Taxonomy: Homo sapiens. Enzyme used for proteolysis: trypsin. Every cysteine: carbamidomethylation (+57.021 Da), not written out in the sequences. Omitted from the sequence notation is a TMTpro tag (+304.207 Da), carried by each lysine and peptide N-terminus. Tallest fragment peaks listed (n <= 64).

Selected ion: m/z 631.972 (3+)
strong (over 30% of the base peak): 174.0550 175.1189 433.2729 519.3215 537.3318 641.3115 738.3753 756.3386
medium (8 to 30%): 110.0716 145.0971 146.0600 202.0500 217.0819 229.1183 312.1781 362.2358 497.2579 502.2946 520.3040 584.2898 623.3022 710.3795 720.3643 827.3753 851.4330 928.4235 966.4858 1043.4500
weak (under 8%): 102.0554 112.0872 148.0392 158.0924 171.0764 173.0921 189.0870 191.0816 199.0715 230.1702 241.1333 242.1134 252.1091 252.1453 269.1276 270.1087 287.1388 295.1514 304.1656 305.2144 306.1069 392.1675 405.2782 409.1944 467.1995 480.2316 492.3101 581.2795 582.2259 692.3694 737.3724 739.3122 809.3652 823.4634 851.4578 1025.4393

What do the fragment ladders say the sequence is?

The precursor m/z of 631.972 at charge 3+ translates to a neutral mass of 1892.894 Da.

In the y series, reading runs from the C-terminus and begins at water plus a proton (19.018):
y1 175.1189: +156.1011 = R
y2 312.1781: +137.0592 = H
y4 497.2579: +185.0798 = tentatively A + N, or G + Q, order unknown
y5 584.2898: +87.0319 = S
y6 641.3115: +57.0217 = G
y7 756.3386: +115.0271 = D
y8 827.3753: +71.0367 = A
y9 928.4235: +101.0482 = T
y10 1043.4500: +115.0265 = D
From the final y ion to the whole peptide (MH+): 850.45 = residues not identified by this step

b fragments, read from the N-terminus, starting with one proton (1.007):
b1 362.2358: +361.2285 = G with the terminal +304.21
b2 433.2729: +71.0371 = A
b3 520.3040: +87.0311 = S
b? 738.3753: +218.0713 = tentatively A + M(+15.99), or M + S, order unknown
b? 851.4578: +113.0825 = L/I
b? 966.4858: +115.0280 = D

Partial sequence: GAS[218.0713 Da]LDTADGS[185.0798 Da]HR. I and L are not distinguished.

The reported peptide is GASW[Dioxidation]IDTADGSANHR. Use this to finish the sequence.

- W[Dioxidation]: calculated 218.069, observed 218.0713
- AN: calculated 185.080, observed 185.0798
The whole peptide comes to 1892.894 Da, against 1892.894 measured.

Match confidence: fairly confident
Fragment matches:
y1	175.1189
y2	312.1781
y4	497.2579
y5	584.2898
y6	641.3115
y7	756.3386
y8	827.3753
y9	928.4235
y10	1043.4500
b1	362.2358
b2	433.2729
b3	520.3040
b4	738.3753
b5	851.4578
b6	966.4858
y1-NH3	158.0924
y2-NH3	295.1514
y3-NH3	409.1944
y4-NH3	480.2316
y6-H2O	623.3022
y7-NH3	739.3122
y8-H2O	809.3652
y10-H2O	1025.4393
b3-H2O	502.2946
b4-H2O	720.3643
a2	405.2782
a3	492.3101
a4	710.3795
a5	823.4634
int TA-CO	145.0971
int TA	173.0921
int DT-CO	189.0870
int DT-H2O	199.0715
int DT	217.0819
int ID	229.1183
int NH	252.1091
int SW[Dioxidation]	306.1069
H immonium	110.0716
R-NH3 immonium	112.0872
cleaved tag	305.2144